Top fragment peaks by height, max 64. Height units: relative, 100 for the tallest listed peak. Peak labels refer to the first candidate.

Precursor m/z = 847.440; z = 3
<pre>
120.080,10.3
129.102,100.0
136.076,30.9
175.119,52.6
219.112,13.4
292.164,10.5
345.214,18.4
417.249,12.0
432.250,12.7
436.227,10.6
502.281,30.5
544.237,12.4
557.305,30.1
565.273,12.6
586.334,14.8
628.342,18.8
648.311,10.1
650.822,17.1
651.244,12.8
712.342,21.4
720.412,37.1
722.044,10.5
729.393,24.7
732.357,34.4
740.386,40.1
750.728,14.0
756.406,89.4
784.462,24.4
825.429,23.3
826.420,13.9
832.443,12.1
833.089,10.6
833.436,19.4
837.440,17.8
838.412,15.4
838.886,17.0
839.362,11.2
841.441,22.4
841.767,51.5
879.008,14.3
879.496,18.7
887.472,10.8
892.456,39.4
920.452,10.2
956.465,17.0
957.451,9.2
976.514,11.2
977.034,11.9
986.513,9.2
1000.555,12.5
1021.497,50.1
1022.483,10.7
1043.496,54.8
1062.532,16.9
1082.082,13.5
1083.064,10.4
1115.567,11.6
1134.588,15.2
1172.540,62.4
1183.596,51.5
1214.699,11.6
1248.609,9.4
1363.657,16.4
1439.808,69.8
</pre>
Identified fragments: y1 +R 175.119; y3 +IE 417.249; y8++ 502.281; y14++ 879.008; y19+++ 756.406; b12++ 648.311; b19++ 1062.532; b21++ +IE 1183.596; y9-NH3 1115.567; y18-NH3++ 1082.082; prec-H2O+++ 841.441; prec-NH3+++ 841.767
Suggested sequence: SGESPNPDRELLIESLRTEIER
P(correct): 60%
Alternatives: other (40%)
Observed mass: 2539.298 Da

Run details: The study's record names Cellulophaga lytica and Pseudosulfitobacter pseudonitzschiae. Sample details: material: cells from agar colonies; medium: RMAR agar (1.2% agar). enzyme=trypsin. MS/MS on Orbitrap Exploris 480, fragmentation by HCD.